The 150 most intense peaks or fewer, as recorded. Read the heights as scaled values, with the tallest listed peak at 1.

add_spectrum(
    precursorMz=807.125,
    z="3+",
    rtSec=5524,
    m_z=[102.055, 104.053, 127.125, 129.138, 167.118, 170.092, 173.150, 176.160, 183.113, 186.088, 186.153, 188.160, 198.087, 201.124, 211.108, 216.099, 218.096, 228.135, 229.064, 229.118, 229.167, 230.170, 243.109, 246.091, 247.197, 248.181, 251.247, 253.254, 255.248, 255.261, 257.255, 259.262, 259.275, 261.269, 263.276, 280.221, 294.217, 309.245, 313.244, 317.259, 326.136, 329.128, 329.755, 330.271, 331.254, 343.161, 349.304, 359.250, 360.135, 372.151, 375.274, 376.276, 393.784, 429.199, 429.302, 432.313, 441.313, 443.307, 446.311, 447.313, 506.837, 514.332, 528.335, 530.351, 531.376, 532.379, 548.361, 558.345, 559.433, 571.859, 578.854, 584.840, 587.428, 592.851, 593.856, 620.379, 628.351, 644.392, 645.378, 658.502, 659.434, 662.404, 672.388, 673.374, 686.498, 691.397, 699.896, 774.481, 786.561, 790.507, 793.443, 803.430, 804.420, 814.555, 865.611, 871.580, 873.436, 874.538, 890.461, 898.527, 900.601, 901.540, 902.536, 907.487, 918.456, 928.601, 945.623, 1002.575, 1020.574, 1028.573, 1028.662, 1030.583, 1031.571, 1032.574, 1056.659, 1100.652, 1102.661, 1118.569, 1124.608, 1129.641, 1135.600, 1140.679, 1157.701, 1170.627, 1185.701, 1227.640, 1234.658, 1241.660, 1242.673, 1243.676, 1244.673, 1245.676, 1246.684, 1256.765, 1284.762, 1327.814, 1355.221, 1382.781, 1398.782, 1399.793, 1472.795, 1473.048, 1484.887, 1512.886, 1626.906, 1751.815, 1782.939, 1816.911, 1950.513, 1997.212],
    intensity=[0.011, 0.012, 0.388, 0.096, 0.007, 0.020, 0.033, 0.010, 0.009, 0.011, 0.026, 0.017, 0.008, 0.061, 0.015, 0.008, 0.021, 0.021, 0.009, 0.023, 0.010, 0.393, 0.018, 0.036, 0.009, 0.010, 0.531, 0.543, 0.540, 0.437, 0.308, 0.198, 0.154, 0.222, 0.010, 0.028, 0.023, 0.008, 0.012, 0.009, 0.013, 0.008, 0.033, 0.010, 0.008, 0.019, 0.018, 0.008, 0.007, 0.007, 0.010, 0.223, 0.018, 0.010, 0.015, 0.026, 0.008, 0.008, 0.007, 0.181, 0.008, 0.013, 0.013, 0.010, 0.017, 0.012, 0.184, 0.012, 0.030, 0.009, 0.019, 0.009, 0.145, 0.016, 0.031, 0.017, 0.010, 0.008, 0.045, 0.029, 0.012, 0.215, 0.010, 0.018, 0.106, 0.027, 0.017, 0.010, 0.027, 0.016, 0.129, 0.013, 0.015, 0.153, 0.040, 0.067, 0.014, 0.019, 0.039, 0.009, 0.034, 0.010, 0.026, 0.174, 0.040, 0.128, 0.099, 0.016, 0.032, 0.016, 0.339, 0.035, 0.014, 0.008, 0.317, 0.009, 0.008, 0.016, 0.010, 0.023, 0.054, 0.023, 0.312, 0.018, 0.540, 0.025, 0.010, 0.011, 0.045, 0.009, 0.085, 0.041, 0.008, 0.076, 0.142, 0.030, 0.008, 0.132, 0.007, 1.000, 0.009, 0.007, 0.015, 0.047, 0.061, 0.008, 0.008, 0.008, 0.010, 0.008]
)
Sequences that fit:
- (tmt)-K(tmt)VQGGQEVDINMNTAK(tmt) 99%
PTMs: a TMT 6/10/11-plex tag on the N-terminus, a TMT 6/10/11-plex tag on K1 and a TMT 6/10/11-plex tag on K16 | Elemental formula: C95[13C]12H182N25[15N]3O32S | Calculated mass: 2418.3509 Da | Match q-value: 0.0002 | Protein: Hemicentin (MGAL_10B047027, A0A8B6FU41) | Protein's organism: Mytilus galloprovincialis | Order taken from the database: none
Ion assignments: b9 = 1399.793; b7 = 1185.701; intact tag = 230.170; reporter = 127.125; a6 = 1028.662; b6 = 1056.659; a7 = 1157.701; y1 = 376.276; y4 = 662.404; y3 = 548.361; y2 = 447.313; y6 = 907.487; b3 = 814.555; b1 = 587.428; b8 = 1284.762; b9-NH3 = 1382.781; y5 = 793.443; b5 = 928.601; b2 = 686.498; reporter = 129.138; a8 = 1256.765; b4 = 871.580; int EV-CO = 201.124; b11 = 1626.906; y8 = 1135.600; b10 = 1512.886; y4-NH3 = 645.378; y6-NH3 = 890.461; int NM = 246.091; a5 = 900.601; y7 = 1020.574; a1 = 559.433; a2 = 658.502; a3 = 786.561; b9-H2O(2+) = 691.397; int EV = 229.118; b1(2+) = 294.217; int NM-CO = 218.096; int VQ = 228.135; int DIN = 343.161; int QGG = 243.109; y8-NH3 = 1118.569; a10 = 1484.887; y2-H2O = 429.302; int EV-H2O = 211.108; immonium M = 104.053; int QG = 186.088; immonium E = 102.055; y9 = 1234.658; y3-H2O = 530.351; b7-NH3(2+) = 584.840; y1-NH3 = 359.250; y4-H2O = 644.392; int NT-H2O = 198.087; int NT = 216.099; int NMN = 360.135; int GGQE = 372.151

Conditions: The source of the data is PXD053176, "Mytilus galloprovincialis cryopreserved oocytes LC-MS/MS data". Origin (species): Mytilus galloprovincialis. Sample details: material: oocytes; multiplexed conditions: seawater control, DMSO 1.5 M, ethylene glycol 1.5 M, each cryoprotectant with flash freezing or monitored slow freezing; fraction: 6. Peptides were generated by digestion with trypsin. The instrument was LTQ Orbitrap Elite.